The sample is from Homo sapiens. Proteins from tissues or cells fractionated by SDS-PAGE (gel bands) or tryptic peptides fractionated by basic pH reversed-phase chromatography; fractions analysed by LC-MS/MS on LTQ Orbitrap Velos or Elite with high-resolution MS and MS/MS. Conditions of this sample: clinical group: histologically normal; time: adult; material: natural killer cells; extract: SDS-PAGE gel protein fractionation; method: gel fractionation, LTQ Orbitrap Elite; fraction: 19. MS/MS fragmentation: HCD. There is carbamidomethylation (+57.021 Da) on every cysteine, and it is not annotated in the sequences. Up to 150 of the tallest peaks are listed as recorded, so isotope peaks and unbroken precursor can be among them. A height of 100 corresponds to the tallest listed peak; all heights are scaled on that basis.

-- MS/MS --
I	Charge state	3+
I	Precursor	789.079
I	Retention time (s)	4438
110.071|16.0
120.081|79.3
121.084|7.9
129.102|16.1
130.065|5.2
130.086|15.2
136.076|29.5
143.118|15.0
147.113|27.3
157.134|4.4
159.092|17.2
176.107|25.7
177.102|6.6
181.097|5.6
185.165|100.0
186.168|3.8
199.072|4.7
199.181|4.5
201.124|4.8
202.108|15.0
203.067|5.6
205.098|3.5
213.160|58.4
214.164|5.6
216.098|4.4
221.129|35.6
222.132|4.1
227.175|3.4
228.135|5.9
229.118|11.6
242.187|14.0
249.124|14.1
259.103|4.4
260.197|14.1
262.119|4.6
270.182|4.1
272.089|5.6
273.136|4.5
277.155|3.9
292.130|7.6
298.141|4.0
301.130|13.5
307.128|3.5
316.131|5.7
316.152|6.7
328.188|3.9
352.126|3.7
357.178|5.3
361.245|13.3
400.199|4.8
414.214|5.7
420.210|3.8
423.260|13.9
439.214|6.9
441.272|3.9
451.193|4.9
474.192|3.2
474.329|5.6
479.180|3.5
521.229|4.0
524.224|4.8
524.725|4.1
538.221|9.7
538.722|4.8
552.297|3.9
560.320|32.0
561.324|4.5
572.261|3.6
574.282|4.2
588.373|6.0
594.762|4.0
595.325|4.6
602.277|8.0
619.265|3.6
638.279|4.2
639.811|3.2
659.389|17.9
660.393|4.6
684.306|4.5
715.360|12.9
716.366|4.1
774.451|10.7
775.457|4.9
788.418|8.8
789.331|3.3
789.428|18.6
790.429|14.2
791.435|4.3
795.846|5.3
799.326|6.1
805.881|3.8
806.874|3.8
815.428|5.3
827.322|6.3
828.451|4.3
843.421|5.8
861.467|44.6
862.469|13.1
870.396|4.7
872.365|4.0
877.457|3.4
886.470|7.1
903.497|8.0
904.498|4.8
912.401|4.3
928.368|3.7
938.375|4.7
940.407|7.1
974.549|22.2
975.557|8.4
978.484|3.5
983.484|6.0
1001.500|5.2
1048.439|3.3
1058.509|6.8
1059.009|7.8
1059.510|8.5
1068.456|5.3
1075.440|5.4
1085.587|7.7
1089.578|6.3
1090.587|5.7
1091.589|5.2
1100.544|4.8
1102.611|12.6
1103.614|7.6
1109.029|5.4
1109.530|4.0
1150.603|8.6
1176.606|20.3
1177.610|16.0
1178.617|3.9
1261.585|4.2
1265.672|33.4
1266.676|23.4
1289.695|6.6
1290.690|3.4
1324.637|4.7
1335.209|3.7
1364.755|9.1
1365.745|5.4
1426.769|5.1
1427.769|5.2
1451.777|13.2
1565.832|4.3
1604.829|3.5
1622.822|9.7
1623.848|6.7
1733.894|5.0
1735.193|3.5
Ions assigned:
110.07: Imm-H
129.10: y1-H2O
130.09: y1-NH3
136.08: Imm-Y
147.11: y1
185.17: a2
186.17: a2 isotope
201.12: int(LD-CO)
203.07: int(DS)
213.16: b2
214.16: b2 isotope
216.10: int(SQ)
229.12: int(LD)
242.19: y2-H2O
259.10: int(GNS)
260.20: y2
273.14: int(HY-CO)
277.16: int(YI)
292.13: int(YQ)
298.14: int(LDS-H2O)
301.13: int(HY)
316.15: int(LDS)
328.19: int(VLD)
400.20: int(VHY)
414.21: int(HYI)
423.26: y3
439.21: int(AMVH)
441.27: b4
560.32: y4
561.32: y4 isotope
659.39: y5
660.39: y5 isotope
861.47: y7
862.47: y7 isotope
974.55: y8
975.56: y8 isotope
983.48: b10-H2O
1001.50: b10
1085.59: y9-NH3
1102.61: y9
1103.61: y9 isotope
1265.67: y10
1266.68: y10 isotope
1451.78: y12
1604.83: y14-H2O
Peptide call: IVLDSSQGNSVYQIAMVHYIK
ID confidence: firm
Backbone bonds with an ion: 13 of 20
Organism: Homo sapiens